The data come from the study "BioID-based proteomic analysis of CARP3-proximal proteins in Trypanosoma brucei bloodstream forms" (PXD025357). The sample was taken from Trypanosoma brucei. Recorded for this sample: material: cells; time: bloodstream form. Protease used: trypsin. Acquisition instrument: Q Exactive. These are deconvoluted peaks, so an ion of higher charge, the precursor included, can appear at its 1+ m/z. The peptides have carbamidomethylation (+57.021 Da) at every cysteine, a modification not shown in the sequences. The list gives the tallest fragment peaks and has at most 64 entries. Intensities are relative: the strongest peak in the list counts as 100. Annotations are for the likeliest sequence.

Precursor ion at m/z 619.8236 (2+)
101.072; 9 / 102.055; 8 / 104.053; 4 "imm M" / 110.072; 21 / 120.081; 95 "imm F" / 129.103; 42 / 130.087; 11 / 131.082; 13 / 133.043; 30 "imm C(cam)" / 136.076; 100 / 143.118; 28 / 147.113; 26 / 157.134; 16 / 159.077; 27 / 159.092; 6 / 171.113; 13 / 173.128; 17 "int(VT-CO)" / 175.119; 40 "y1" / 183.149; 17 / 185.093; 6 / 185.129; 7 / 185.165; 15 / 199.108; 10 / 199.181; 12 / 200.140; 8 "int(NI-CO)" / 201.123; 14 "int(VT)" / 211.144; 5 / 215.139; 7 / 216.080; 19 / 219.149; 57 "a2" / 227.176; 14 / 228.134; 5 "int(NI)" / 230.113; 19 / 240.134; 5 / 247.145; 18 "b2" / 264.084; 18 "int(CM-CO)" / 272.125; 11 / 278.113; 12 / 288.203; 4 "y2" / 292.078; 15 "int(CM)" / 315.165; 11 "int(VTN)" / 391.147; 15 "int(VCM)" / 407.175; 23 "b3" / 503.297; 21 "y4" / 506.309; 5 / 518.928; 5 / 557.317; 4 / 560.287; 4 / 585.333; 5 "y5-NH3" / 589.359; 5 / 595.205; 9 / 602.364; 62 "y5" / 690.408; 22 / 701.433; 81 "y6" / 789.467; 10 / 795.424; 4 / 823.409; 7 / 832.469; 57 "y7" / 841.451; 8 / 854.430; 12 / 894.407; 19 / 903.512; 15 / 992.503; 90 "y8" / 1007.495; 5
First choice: FVCMVVTNIR [0.99]
Elemental formula: C54H91N15O14S2
Calculated mass: 1237.6311 Da
Error: +1.2 ppm
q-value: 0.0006
Source protein: SET domain-containing protein (Tb10.6k15.2470, Q38AF8)
Location: 177-186
Taxon: Trypanosoma brucei
Order not fixed by the main ion series: F1-V2, T7-N8